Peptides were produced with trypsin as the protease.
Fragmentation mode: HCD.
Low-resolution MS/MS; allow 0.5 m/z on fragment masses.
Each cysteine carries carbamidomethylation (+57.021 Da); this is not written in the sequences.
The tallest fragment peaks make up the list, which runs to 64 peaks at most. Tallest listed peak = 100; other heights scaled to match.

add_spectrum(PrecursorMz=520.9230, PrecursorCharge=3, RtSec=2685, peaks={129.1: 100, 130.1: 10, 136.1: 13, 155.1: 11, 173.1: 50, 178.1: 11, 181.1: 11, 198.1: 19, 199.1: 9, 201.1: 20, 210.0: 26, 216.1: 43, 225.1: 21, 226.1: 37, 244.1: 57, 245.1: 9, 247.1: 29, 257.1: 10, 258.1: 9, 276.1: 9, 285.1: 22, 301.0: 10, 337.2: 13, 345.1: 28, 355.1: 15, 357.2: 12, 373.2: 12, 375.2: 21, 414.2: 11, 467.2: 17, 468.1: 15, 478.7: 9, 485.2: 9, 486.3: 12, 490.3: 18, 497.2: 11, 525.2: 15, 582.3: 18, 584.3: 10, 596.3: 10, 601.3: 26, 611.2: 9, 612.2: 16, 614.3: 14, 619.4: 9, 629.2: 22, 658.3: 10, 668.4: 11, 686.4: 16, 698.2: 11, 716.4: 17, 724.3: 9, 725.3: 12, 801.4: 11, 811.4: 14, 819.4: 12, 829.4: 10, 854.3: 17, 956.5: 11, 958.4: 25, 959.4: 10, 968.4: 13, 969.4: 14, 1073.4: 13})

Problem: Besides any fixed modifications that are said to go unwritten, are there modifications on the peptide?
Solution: None to report.

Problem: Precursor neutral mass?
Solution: The expression (m/z − 1.00728) × 3 evaluates to 1559.747 Da.

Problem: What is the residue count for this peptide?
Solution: Its length is 13 residues.

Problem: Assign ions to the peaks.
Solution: 247.1 [y2], 375.2 [y3], 490.3 [y4], 619.4 [y5], 819.4 [y7], 956.5 [y8], 478.7 [y8++], 201.1 [b2], 829.4 [b7], 357.2 [y3-H2O], 601.3 [y5-H2O], 173.1 [a2], 724.3 [y12++ or b6-H2O]

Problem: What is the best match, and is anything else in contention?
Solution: LSQEFHSLEDKLD, 0.99

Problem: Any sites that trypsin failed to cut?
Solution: missed=1; after K11.

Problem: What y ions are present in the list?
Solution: y2, y3, y4, y5, y7 and y8.